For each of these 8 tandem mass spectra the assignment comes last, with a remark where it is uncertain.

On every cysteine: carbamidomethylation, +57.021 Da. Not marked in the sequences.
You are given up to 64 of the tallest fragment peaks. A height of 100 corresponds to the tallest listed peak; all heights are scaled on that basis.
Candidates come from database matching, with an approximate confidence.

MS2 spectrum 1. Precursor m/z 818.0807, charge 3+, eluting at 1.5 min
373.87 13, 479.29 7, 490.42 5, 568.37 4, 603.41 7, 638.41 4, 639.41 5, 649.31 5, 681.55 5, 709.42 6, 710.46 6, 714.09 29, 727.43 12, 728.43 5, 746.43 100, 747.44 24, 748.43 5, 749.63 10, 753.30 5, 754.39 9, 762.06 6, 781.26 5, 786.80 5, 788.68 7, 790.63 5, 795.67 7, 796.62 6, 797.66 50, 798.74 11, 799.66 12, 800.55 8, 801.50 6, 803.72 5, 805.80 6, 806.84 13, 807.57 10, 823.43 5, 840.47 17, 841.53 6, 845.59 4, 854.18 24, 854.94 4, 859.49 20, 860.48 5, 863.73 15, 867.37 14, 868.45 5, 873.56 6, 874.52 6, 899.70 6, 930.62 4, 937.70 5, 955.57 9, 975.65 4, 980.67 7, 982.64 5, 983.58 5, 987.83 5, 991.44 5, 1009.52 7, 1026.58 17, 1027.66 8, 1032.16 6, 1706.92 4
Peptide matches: {"ELNLDAAIDAPGLDNALPGLGGM(ox)AK": "highly likely"}
Calculated monoisotopic mass: 2451.2315 Da | Error: -4.6 ppm | Measured neutral mass: 2451.220 Da
Labelled peaks:
479.29 y5
649.31 y7 +GL
746.43 y8 +P
373.87 y8^2
859.49 y9 +L
930.62 y10 +A
714.09 y15^2
749.63 y16^2 +A
806.84 y17^2 +D
863.73 y18^2 +I
727.43 b7
840.47 b8 +I
955.57 b9 +D
1026.58 b10 +A
762.06 b15^2
797.66 b16^2 +A
1706.92 b17 +L
854.18 b17^2
568.37 b5-NH3
709.42 b7-H2O
710.46 b7-NH3
823.43 b8-NH3
1009.52 b10-NH3
747.44 y8+i
860.48 y9+i

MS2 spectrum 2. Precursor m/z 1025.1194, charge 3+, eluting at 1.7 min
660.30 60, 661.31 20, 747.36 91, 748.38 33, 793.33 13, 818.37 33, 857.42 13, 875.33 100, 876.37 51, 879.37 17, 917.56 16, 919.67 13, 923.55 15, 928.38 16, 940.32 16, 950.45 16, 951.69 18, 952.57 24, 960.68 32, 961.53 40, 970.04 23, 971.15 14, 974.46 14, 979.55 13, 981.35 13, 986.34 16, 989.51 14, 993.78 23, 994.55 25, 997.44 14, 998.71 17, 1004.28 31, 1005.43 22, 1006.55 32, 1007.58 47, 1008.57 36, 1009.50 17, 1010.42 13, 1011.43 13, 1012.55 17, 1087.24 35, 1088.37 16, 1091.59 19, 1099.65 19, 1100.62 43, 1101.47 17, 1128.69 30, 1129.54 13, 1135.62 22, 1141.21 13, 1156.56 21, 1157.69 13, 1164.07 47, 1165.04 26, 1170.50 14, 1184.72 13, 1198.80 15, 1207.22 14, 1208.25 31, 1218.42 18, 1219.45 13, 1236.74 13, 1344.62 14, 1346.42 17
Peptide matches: {"SNPSPYM(ox)FFMQDNDFTLFGASPESSLK": "highly likely"}
Calculated monoisotopic mass: 3072.3521 Da | Error: -5.1 ppm | Measured neutral mass: 3072.336 Da
Labelled peaks:
660.30 y6
747.36 y7 +S
818.37 y8 +A
875.33 y9 +G
1135.62 y11 +LF
1236.74 y12 +T
928.38 y17^2
1141.21 y20^2 +FFM
1344.62 y23^2 +PYM(ox)
793.33 b7
940.32 b8 +F
1218.42 b10 +FM
1346.42 b11 +Q
970.04 b16^2
1128.69 b19^2 +LFG
1164.07 b20^2 +A
857.42 y9-H2O
661.31 y6+i
748.38 y7+i
876.37 y9+i
1219.45 b10+i

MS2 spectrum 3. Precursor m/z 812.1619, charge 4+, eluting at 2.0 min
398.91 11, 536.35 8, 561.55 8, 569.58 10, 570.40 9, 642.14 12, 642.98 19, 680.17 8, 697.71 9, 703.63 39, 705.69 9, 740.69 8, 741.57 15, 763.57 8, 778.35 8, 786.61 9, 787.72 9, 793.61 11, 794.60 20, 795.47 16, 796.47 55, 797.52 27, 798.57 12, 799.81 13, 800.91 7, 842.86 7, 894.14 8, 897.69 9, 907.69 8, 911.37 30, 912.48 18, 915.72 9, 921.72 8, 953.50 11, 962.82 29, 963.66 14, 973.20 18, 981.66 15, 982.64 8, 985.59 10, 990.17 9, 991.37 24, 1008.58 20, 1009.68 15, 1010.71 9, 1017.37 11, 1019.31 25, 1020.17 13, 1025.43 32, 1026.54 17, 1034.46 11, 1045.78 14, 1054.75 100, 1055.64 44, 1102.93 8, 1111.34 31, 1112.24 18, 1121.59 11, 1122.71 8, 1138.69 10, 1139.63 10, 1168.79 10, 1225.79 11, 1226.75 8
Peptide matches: {"ELGTKDDLLEVAMELEHIALNDPYFIEK": "almost certain"}
Calculated monoisotopic mass: 3244.6213 Da | Error: -0.9 ppm | Measured neutral mass: 3244.618 Da
Labelled peaks:
536.35 y4
796.47 y6 +PY
398.91 y6^2
911.37 y7 +D
1025.43 y8 +N
1138.69 y9 +L
981.66 y16^2
1017.37 y17^2 +A
985.59 b9
642.98 b12^2 +EVA
894.14 b16^2
962.82 b17^2 +H
1019.31 b18^2 +I
1054.75 b19^2 +A
703.63 b19^3
1111.34 b20^2 +L
1225.79 b22^2 +ND
778.35 y6-H2O
797.52 y6+i
912.48 y7+i
1026.54 y8+i

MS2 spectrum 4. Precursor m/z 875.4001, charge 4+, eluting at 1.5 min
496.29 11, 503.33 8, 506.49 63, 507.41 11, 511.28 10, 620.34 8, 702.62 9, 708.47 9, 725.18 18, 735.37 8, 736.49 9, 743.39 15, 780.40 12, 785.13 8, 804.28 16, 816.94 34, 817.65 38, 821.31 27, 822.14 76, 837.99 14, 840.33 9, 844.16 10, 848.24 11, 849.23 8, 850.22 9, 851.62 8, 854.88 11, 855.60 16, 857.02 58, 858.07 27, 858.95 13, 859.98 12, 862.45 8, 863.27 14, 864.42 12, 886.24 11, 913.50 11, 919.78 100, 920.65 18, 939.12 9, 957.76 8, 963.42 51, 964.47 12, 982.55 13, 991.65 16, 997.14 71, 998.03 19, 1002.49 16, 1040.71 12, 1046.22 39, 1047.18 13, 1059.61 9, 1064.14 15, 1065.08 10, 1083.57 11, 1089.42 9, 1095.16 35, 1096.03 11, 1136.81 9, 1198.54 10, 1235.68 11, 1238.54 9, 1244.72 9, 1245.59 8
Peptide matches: {"SEFM(ox)TMTSGTGLLYSTFSHYDDIRPGEVGQR": "more likely than not", "SEFMTM(ox)TSGTGLLYSTFSHYDDIRPGEVGQR": "less likely"}
Measured neutral mass: 3497.571 Da
Labelled peaks under the best match:
506.49 y9^2
939.12 y16^2
982.55 y17^2 +S
1064.14 y18^2 +Y
785.13 y20^3 +LL
857.02 y23^3 +GTG
963.42 y26^3 +MTS
997.14 y27^3 +T
1046.22 y28^3 +M(ox)
1095.16 y29^3 +F
511.28 b4
743.39 b6 +TM
844.16 b7 +T
1089.42 b10 +SGT
862.45 b16^2
1244.72 b22^2
1235.68 b22-H2O^2
919.78 y25^3 or b24^3

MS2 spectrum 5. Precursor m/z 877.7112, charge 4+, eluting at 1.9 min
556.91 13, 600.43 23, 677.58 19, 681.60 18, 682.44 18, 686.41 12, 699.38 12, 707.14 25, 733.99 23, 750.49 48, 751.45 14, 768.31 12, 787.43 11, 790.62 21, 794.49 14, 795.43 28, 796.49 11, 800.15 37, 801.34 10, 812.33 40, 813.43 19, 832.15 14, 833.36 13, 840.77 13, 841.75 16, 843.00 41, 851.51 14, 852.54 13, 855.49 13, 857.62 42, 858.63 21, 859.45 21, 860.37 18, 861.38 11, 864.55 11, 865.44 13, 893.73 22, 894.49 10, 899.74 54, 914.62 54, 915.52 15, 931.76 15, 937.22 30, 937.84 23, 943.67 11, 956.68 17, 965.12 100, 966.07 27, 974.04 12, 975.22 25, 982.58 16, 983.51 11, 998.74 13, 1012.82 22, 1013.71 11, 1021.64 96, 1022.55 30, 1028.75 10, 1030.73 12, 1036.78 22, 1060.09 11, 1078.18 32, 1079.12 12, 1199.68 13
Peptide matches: {"SSLLNALLGLQNEILTNDVSNVSGLGQHTTTAAR": "highly likely"}
Calculated monoisotopic mass: 3506.8329 Da | Error: -4.9 ppm | Measured neutral mass: 3506.816 Da
Labelled peaks:
750.49 y15^2
857.62 y17^2 +DV
914.62 y18^2 +N
965.12 y19^2 +T
1021.64 y20^2 +L
1078.18 y21^2 +I
843.00 y24^3 +QNE
899.74 y26^3 +GL
699.38 b7
812.33 b8 +L
982.58 b10 +GL
795.43 b8-NH3
851.51 b9-H2O
800.15 y16^2 or y23^3
1199.68 y12 or y23^2
796.49 b8-NH3+i
813.43 b8+i
983.51 b10+i

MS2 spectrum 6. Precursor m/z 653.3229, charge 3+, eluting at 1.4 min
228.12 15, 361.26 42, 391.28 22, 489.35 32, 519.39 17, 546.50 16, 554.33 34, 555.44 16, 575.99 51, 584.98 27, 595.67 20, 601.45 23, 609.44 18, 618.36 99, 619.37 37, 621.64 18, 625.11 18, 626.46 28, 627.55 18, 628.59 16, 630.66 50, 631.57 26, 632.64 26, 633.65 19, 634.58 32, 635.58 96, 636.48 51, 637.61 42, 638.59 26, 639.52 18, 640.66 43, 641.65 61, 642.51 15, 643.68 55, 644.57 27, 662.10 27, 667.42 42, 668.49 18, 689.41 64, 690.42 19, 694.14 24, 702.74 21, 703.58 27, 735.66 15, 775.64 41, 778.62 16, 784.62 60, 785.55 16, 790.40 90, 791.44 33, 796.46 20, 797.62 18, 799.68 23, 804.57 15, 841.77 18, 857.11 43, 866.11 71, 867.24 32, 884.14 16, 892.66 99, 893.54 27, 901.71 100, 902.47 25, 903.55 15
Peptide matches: {"GVAYYIEASTLTAEQWR": "almost certain"}
Calculated monoisotopic mass: 1956.9581 Da | Error: -5.8 ppm | Measured neutral mass: 1956.947 Da
Labelled peaks:
361.26 y2 +WR
489.35 y3 +Q
618.36 y4 +E
689.41 y5 +A
790.40 y6 +T
903.55 y7 +L
546.50 y9^2 +ST
784.62 y13^2
866.11 y14^2 +Y
901.71 y15^2 +A
228.12 b3 +GVA
391.28 b4 +Y
554.33 b5 +Y
667.42 b6 +I
796.46 b7 +E
584.98 b11^2
635.58 b12^2 +T
735.66 b14^2 +AE
799.68 b15^2 +Q
892.66 b16^2 +W
519.39 b10-H2O^2
575.99 b11-H2O^2
626.46 b12-H2O^2
555.44 b5+i
619.37 y4+i
668.49 b6+i
690.42 y5+i
791.44 y6+i

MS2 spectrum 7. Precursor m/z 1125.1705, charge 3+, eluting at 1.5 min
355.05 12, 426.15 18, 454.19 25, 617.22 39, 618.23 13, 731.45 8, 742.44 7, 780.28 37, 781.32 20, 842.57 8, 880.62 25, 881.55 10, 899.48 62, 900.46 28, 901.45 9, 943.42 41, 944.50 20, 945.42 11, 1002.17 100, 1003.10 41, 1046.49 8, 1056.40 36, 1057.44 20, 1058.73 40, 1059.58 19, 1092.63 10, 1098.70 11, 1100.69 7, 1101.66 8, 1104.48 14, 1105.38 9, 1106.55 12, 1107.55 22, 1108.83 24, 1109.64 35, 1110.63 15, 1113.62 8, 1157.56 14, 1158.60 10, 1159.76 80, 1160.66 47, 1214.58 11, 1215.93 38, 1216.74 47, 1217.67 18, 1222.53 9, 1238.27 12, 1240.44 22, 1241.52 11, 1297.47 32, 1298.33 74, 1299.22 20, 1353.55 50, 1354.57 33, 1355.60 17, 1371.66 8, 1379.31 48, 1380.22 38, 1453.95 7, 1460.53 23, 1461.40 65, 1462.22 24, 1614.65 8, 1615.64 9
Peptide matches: {"(pyro)-QENVYYYITTLNENYHMPAM(ox)PAGAEEGIR": "more likely than not", "(pyro)-QENVYYYITTLNENYHM(ox)PAMPAGAEEGIR": "less likely"}
Measured neutral mass: 3372.490 Da
Labelled peaks under the best match:
731.45 y7
899.48 y9 +PA
1046.49 y10 +M(ox)
1214.58 y12 +PA
880.62 y16^2
1002.17 y18^2 +NE
1058.73 y19^2 +L
1108.83 y20^2 +T
1159.76 y21^2 +T
1215.93 y22^2 +I
1297.47 y23^2 +Y
1379.31 y24^2 +Y
1460.53 y25^2 +Y
355.05 b3 +(pyro)-QEN
454.19 b4 +V
617.22 b5 +Y
780.28 b6 +Y
943.42 b7 +Y
1056.40 b8 +I
1157.56 b9 +T
1371.66 b11 +TL
1614.65 b13 +NE
1238.27 b20^2
1100.69 y20-NH3^2
1240.44 b10-H2O
426.15 a4
618.23 b5+i
781.32 b6+i
900.46 y9+i
944.50 b7+i
1057.44 b8+i
1158.60 b9+i
1615.64 b13+i

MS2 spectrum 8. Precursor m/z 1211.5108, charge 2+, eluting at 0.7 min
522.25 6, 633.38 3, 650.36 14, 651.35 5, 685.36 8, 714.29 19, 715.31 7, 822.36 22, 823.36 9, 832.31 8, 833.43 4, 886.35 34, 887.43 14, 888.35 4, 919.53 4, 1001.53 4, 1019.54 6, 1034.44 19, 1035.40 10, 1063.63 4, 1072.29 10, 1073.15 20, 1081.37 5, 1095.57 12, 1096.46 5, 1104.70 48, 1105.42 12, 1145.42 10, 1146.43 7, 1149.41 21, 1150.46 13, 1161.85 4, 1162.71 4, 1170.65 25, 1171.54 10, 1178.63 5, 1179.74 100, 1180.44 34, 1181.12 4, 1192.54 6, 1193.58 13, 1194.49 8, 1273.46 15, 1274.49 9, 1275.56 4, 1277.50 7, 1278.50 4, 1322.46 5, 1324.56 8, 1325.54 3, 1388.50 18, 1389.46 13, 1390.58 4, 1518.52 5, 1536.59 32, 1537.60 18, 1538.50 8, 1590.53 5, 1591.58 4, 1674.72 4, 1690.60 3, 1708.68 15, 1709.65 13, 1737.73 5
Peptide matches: {"VDGLHYFSDDKGSDGDQTYM(ox)R": "almost certain"}
Calculated monoisotopic mass: 2421.0179 Da | Error: -4.5 ppm | Measured neutral mass: 2421.007 Da
Labelled peaks:
714.29 y5
886.35 y7 +GD
1001.53 y8 +D
1145.42 y10 +GS
1273.46 y11 +K
1388.50 y12 +D
1590.53 y14 +SD
1737.73 y15 +F
1019.54 y17^2 +HY
1104.70 y19^2 +GL
1161.85 y20^2 +D
522.25 b5
685.36 b6 +Y
832.31 b7 +F
919.53 b8 +S
1034.44 b9 +D
1149.41 b10 +D
1277.50 b11 +K
1536.59 b14 +GSD
1708.68 b16 +GD
1095.57 y19-H2O^2
1518.52 b14-H2O
1690.60 b16-H2O
715.31 y5+i
833.43 b7+i
887.43 y7+i
1035.40 b9+i
1146.43 y10+i
1150.46 b10+i
1274.49 y11+i
1278.50 b11+i
1389.46 y12+i
1537.60 b14+i
1591.58 y14+i
1709.65 b16+i

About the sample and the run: The study profiles the proteome of Salmonella enterica serovar Typhimurium cells infected with the giant phage SPN3US. It compares them with an uninfected culture at 20 minutes post infection. Each sample's gel lane was cut into six slices that were analysed separately. The sample was digested using trypsin. Instrument for these spectra: LTQ Orbitrap Velos. Fragments were measured at unit resolution, so match them within 0.5 m/z.